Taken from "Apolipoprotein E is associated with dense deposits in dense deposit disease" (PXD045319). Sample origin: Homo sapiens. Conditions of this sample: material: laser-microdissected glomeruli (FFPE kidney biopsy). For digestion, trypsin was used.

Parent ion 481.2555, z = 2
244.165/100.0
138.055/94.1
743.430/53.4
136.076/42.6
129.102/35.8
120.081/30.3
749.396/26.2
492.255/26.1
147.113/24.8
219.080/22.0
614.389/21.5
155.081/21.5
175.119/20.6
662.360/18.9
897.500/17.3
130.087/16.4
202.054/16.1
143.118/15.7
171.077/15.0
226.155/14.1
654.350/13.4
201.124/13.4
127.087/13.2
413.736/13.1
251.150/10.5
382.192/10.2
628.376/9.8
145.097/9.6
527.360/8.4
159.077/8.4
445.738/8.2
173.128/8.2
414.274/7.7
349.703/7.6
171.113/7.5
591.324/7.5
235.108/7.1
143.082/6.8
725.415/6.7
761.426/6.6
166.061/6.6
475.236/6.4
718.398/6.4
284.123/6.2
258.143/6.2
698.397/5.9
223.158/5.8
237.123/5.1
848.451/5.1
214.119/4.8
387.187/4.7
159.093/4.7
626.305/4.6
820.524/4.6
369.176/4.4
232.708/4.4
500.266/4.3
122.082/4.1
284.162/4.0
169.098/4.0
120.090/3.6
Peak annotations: y1 +K = 147.113; y2 +P = 244.165; y4 +GL = 414.274; y5 +I = 527.360; y6 +S = 614.389; y7 +E = 743.430; y8++ +M(+15.99) = 445.738; b2 +AM(+15.99) = 219.080; y1-H2O = 129.102; y1-NH3 = 130.087; y2-H2O = 226.155; y7-H2O = 725.415; y8-CH4SO++ = 413.736; b2-CH4SO = 155.081; b3-CH4SO = 284.123; b7-CH4SO = 654.350; SIG internal = 258.143; ESIG internal = 387.187
Matches:
* AM(+15.99)ESIGLPK, confident
Mods: oxidation on M2; Molecular formula: C41H72N10O14S; Theoretical neutral mass: 960.4950 Da; Cleavages seen: 7 of 8; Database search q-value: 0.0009; Organism: Homo sapiens; Order not shown by the fragments: G6-L7